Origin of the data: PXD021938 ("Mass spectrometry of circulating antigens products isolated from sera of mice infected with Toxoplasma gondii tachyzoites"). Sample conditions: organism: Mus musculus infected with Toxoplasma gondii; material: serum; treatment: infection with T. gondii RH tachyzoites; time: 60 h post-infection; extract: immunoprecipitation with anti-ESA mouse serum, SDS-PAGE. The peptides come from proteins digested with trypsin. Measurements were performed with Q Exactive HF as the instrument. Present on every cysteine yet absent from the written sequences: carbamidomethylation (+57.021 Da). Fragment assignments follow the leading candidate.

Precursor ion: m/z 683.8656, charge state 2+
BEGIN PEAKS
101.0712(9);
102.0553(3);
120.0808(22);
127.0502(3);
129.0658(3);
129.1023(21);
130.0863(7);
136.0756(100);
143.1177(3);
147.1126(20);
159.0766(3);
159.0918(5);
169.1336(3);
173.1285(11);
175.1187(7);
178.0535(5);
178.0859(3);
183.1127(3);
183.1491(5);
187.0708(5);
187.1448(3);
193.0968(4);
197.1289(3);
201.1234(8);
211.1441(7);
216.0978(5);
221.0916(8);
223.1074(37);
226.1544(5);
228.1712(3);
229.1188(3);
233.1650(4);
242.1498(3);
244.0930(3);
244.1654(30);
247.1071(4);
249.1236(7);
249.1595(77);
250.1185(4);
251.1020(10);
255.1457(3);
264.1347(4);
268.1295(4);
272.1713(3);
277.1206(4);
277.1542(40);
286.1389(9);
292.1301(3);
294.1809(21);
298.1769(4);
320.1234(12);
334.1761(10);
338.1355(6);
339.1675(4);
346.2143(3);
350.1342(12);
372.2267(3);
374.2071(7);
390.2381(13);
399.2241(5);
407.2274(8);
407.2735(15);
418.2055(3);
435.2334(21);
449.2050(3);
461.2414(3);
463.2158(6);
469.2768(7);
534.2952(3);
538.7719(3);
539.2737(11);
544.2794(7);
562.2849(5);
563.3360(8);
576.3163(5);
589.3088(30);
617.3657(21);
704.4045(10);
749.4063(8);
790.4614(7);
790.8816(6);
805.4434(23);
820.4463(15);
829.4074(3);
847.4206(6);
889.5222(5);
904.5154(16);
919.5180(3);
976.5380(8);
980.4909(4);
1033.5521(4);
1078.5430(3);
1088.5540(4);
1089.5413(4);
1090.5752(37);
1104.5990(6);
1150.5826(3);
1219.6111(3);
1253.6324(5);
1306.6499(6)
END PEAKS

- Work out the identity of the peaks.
  102.0553,imm. E
129.1023,y1-H2O
130.0863,y1-NH3
136.0756,imm. Y
147.1126,y1
159.0766,internal GE-CO
173.1285,internal VT-CO
183.1127,internal VT-H2O
183.1491,internal PL-CO
187.0708,internal GE
193.0968,internal YG-CO
201.1234,internal VT
211.1441,internal PL
221.0916,internal YG
226.1544,y2-H2O
229.1188,internal EV
244.1654,y2
249.1595,a2
268.1295,internal GEV-H2O
277.1542,b2
286.1389,internal GEV
298.1769,internal SPL
334.1761,b3
350.1342,internal YGE
374.2071,internal PLY
399.2241,internal TSPL
407.2274,y3
449.2050,internal YGEV
461.2414,internal SPLY
463.2158,b4
534.2952,a5
544.2794,b5-H2O
562.2849,b5
617.3657,y5
704.4045,y6
805.4434,y7
829.4074,b8-H2O
847.4206,b8
904.5154,y8
1033.5521,y9
1090.5752,y10
1253.6324,y11

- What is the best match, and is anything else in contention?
  LYGEVTSPLYPK (secure, 99%)